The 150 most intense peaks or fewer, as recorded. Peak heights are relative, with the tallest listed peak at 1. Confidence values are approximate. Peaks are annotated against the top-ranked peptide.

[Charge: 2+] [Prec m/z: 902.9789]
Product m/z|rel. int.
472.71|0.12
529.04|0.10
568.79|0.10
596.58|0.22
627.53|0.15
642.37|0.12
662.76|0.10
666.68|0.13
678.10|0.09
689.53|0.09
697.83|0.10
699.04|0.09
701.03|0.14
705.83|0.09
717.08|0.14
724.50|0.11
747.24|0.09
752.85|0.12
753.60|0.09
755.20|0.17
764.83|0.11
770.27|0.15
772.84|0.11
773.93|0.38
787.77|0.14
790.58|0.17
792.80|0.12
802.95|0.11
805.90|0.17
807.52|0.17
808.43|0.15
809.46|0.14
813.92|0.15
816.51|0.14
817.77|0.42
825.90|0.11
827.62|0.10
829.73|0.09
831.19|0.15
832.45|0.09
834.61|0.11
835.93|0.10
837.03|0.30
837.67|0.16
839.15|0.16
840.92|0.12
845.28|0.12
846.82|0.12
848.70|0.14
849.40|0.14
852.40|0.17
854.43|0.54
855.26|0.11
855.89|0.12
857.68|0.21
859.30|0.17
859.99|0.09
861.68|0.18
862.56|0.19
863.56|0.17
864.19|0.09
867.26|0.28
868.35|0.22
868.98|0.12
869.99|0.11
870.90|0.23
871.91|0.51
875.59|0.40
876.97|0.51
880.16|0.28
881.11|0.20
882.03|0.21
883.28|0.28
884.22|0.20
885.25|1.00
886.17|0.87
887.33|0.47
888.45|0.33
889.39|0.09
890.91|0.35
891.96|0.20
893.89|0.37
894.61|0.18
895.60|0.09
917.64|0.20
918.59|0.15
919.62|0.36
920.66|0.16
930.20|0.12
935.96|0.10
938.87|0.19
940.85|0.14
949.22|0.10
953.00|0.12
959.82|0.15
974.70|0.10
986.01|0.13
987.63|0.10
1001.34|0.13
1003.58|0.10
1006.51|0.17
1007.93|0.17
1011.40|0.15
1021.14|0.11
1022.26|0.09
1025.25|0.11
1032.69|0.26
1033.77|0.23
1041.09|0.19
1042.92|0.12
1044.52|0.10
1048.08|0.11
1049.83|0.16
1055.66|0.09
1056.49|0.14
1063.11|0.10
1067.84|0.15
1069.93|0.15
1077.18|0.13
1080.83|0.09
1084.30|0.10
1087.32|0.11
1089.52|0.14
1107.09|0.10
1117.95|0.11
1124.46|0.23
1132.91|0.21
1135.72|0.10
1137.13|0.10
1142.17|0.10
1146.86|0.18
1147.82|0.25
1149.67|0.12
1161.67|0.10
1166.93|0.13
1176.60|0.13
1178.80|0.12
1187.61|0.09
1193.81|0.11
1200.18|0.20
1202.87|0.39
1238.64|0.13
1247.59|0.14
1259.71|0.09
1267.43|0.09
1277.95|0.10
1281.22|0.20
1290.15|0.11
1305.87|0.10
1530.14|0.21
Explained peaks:
  893.89 p-H2O++
  919.62 y8
  920.66 y8 isotope
  1032.69 y9
  1147.82 b10
  1202.87 y11
Likeliest peptide: LIFTQGLINM(+15.99)EGPVEK
Match probability: 90%
Modified residues: oxidation on M10 | Precursor error: -0.5 ppm | Explained intensity: 7% | Bonds covered: 4 of 15 | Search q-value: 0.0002 | Precursor neutral mass: 1803.943 Da

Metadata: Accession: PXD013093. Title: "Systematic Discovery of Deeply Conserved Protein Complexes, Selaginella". The specimen is from Selaginella moellendorffii. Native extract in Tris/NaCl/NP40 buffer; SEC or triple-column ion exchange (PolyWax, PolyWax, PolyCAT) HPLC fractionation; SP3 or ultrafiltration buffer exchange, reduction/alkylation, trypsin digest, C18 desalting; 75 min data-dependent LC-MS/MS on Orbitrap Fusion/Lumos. Sample conditions: run type: fraction series; material: green tissue; extract: native protein extract, size exclusion chromatography; fraction: SEC fraction 03. Digested with trypsin. Mass spectrometer used: Orbitrap Fusion Lumos. Expect fragment mass errors of up to 0.5 m/z.